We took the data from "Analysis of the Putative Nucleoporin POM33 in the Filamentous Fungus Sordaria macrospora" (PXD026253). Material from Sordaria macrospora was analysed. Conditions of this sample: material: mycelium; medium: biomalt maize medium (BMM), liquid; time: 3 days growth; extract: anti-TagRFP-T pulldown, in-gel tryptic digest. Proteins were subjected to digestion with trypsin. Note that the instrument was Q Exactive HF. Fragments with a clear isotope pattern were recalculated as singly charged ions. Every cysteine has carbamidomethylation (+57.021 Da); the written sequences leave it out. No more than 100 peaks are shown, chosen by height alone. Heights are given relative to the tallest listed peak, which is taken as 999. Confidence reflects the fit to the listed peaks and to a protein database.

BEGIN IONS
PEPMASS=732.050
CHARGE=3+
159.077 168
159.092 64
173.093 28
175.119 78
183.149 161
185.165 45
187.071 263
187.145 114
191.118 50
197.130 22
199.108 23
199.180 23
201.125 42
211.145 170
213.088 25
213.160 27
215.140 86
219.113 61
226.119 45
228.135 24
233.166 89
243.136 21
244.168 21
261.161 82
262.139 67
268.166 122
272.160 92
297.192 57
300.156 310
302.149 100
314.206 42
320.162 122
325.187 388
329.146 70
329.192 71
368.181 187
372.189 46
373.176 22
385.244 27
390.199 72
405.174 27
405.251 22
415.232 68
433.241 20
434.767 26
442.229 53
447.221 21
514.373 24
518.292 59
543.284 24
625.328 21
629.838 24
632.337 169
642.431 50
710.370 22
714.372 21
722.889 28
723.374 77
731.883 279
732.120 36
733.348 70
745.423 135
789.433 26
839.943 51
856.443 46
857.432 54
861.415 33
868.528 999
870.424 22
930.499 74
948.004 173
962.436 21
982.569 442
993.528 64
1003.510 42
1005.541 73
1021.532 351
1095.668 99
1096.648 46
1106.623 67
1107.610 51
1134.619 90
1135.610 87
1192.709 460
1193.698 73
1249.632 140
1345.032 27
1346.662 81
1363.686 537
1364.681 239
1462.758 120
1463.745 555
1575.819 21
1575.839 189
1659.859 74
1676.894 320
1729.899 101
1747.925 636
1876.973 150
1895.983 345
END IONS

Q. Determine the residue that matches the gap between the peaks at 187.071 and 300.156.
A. Gap: 113.085 | Match: leucine or isoleucine (L/I) | Residue mass: 113.084

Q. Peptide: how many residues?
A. 19 residues.

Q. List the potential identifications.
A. DAIFATLVNDLFELNKQDK
Conf.: confident, 99%

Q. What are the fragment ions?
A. 262.14 (y2), 390.20 (y3), 518.29 (y4), 632.34 (y5), 745.42 (y6), 1021.53 (y8), 1134.62 (y9), 1249.63 (y10), 625.33 (y10(2+)), 1363.69 (y11), 1462.76 (y12), 1575.84 (y13), 1676.89 (y14), 1747.93 (y15), 948.00 (y16(2+)), 187.07 (b2), 300.16 (b3), 447.22 (b4), 372.19 (y3-H2O), 373.18 (y3-NH3), 856.44 (y7-H2O), 857.43 (y7-NH3), 1003.51 (y8-H2O), 1346.66 (y11-NH3), 723.37 (y12-NH3(2+)), 1729.90 (y15-H2O), 1876.97 (y16-H2O), 159.08 (a2), 272.16 (a3), 173.09 (int(AT)), 185.17 (int(LV-CO)), 187.15 (int(TL-CO)), 191.12 (int(FA-CO)), 197.13 (int(TL-H2O)), 213.16 (int(LV)), 215.14 (int(TL)), 219.11 (int(FA)), 228.14 (int(LN)), 233.17 (int(IF-CO)), 243.14 (int(EL)), 261.16 (int(IF)), 302.15 (int(FAT-H2O)), 314.21 (int(TLV)), 320.16 (int(FAT)), 329.15 (int(VND)), 385.24 (int(ATLV)), 442.23 (int(LVND)), 1364.68 (y11 iso1)

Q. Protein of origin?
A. guanosine-diphosphatase (SMACR_02571, A0A8S8ZS18), residues 333 to 351.

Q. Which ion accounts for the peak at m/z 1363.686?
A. m/z 1363.686 corresponds to y11, i.e. the last 11 residues (NDLFELNKQDK), charge 1+.